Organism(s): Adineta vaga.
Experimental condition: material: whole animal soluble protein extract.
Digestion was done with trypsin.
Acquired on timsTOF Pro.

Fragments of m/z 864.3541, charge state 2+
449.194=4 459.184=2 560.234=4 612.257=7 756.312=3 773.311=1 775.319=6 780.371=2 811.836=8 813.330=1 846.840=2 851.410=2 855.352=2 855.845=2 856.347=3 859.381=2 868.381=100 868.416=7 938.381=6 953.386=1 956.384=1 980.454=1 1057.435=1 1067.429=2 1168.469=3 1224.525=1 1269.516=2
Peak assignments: 449.194 = y3, 459.184 = b4, 560.234 = b5, 612.257 = y4, 756.312 = y11++, 775.319 = y5, 811.836 = y12-H2O++, 855.352 = precursor-H2O++, 855.845 = precursor-NH3++, 856.347 = precursor-NH3++ isotope, 938.381 = y6, 953.386 = b8, 1067.429 = y7, 1168.469 = y8, 1269.516 = y9
ID: SENQTTEYYYC[+57.0215]NR
Conf.: confident, 99%
Other possibilities: -
Mods: carbamidomethylation on C11; Molecular formula: C72H102N20O28S; Calculated monoisotopic mass: 1726.6893 Da; Intensity explained: 31%; Bonds covered: 8 of 12; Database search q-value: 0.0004; Measured neutral mass: 1726.694 Da